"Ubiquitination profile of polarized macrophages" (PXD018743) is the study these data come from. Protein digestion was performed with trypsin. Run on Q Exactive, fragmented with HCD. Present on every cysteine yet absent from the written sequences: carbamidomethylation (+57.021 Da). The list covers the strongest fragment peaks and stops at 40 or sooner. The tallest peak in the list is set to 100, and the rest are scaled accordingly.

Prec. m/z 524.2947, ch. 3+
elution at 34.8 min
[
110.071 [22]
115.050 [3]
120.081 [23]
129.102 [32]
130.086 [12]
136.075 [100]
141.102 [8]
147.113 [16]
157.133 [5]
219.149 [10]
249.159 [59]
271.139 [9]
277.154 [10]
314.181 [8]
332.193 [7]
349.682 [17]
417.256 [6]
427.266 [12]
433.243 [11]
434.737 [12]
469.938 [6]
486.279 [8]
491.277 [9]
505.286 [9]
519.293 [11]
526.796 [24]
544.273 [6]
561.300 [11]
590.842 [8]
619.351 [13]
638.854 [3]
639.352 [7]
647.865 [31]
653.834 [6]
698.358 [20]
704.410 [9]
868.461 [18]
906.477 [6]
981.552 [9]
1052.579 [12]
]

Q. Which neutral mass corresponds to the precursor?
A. A neutral mass of 1569.862 Da follows from (m/z − 1.00728) × 3.

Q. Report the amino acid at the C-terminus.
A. Residue: lysine (K).

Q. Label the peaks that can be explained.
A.
mz,ion
147.113,y1
332.193,y3
433.243,y4
561.300,y5
698.358,y6
349.682,y6 2+
868.461,y8
434.737,y8 2+
981.552,y9
491.277,y9 2+
1052.579,y10
526.796,y10 2+
647.865,y11 2+
704.410,y12 2+
469.938,y12 3+
277.154,b2
519.293,b3
129.102,y1-H2O
130.086,y1-NH3
314.181,y3-H2O
544.273,y5-NH3
638.854,y11-H2O 2+
639.352,y11-NH3 2+
249.159,a2
427.266,int(LK(gg)A)
110.071,immonium H
136.075,immonium Y

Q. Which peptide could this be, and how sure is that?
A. YLK(gg)ALGIHQTGQK - high, 99%